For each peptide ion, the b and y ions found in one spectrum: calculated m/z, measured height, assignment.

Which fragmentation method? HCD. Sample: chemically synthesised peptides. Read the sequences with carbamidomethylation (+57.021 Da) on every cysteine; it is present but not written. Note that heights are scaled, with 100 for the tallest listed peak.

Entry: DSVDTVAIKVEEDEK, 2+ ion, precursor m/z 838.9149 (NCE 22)
147.113	24	y1
203.066	12	b2
276.155	100	y2
391.182	21	y3
417.162	14	b4
518.209	16	b5
520.225	15	y4
580.314	10	y10++
617.278	25	b6
630.838	45	y11++
649.268	18	y5
737.885	26	y13++
748.336	34	y6
781.401	69	y14++
801.399	27	b8
876.431	61	y7
989.515	45	y8
1028.562	17	b10
1060.552	95	y9
1157.605	13	b11
1159.620	34	y10
1260.668	12	y11
1286.647	23	b12
1375.695	22	y12
1401.674	71	b13
1530.717	17	b14

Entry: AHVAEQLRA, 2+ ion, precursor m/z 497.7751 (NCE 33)
209.103	100	b2
246.156	2	y2
308.172	26	b3
359.240	2	y3
379.209	3	b4
453.251	4	b8++
462.257	31	y8++
487.299	7	y4
616.341	16	y5
636.310	2	b6
687.378	72	y6
786.447	90	y7
923.506	2	y8

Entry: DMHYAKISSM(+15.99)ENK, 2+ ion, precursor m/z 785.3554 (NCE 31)
147.113	11	y1
261.156	20	y2
384.134	100	b3
390.198	6	y3
537.234	6	y4
547.197	31	b4
618.234	31	b5
624.266	10	y5
662.322	44	y11++
711.298	26	y6
712.303	13	b12++
727.842	21	y12++
746.329	16	b6
824.382	17	y7
859.413	18	b7
946.445	6	b8
952.477	17	y8
1023.514	33	y9
1180.513	6	b10
1186.577	29	y10
1309.555	6	b11
1323.636	4	y11

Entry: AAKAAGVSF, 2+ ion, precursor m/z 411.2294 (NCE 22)
143.081	6	b2
166.086	71	y1
253.118	100	y2
271.176	7	b3
285.174	1	b7++
328.690	8	b8++
342.214	4	b4
409.208	2	y4
413.251	9	b5
470.272	6	b6
480.245	2	y5
569.341	77	b7
656.373	44	b8
679.377	15	y7
750.414	4	y8

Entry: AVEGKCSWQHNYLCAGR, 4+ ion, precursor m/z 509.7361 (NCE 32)
171.113	41	b2
175.119	14	y1
232.108	2	y4++
232.140	14	y2
303.178	34	y3
463.208	100	y4
495.732	25	y8++
559.762	2	y9++
560.589	7	y13+++
576.292	39	y5
579.596	22	y14+++
592.269	3	b10++
622.611	25	y15+++
649.291	22	b11++
652.801	9	y10++
655.633	10	y16+++
696.317	21	y11++
730.822	16	b12++
732.334	3	b7
739.356	36	y6
776.333	45	y12++
840.380	3	y13++
853.398	55	y7
868.891	3	y14++
990.457	21	y8
1118.516	3	y9

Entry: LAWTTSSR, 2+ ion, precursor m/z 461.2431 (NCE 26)
175.119	2	y1
185.128	28	b2
262.151	2	y2
349.183	9	y3
369.182	21	y6++
371.208	5	b3
450.231	42	y4
472.255	3	b4
551.278	78	y5
737.358	100	y6
808.395	35	y7